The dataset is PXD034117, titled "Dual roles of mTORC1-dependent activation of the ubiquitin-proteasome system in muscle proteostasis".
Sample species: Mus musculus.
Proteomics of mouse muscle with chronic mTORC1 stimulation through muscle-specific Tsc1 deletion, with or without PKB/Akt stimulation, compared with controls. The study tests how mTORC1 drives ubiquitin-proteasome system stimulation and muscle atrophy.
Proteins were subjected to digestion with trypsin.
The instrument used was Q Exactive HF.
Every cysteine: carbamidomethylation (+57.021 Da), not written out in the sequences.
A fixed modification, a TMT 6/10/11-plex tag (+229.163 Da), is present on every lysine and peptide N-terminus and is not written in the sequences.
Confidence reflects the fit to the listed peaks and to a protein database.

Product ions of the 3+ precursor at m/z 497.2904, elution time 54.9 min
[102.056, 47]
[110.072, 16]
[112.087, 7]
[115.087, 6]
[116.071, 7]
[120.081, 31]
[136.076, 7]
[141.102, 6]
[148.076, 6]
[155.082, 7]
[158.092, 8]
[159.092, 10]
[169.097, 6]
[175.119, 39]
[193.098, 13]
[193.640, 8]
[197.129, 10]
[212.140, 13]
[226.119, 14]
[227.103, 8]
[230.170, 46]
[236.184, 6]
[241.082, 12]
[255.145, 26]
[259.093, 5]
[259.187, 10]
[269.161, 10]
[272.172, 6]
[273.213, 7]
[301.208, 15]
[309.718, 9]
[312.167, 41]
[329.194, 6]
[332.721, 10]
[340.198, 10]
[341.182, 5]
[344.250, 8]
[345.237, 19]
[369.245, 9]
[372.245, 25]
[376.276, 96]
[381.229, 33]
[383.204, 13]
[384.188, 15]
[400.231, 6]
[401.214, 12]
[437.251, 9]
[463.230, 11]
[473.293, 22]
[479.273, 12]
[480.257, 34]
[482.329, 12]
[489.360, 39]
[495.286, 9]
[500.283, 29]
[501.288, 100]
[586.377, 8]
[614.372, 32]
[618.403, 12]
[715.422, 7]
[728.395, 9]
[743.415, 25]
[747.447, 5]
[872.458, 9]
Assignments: {"y1": 376.28, "y2": 489.36, "y3": 618.40, "y4": 747.45, "y6(2+)": 495.29, "b1": 301.21, "b2": 372.25, "b3": 501.29, "b4": 614.37, "b5": 743.42, "b6": 872.46, "a1": 273.21, "a2": 344.25, "a3": 473.29, "a4": 586.38, "a5": 715.42, "immonium E": 102.06, "whole tag": 230.17}
Assignment: AAELEEELK
Conf.: 99%
Not ruled out: none in contention
Elemental formula: C60[13C]8H114N12[15N]2O22
Monoisotopic mass: 1488.8441 Da
Error: +3.5 ppm
Backbone bonds with an ion: 8 of 8
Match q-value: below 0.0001
Order not fixed by the main ion series: none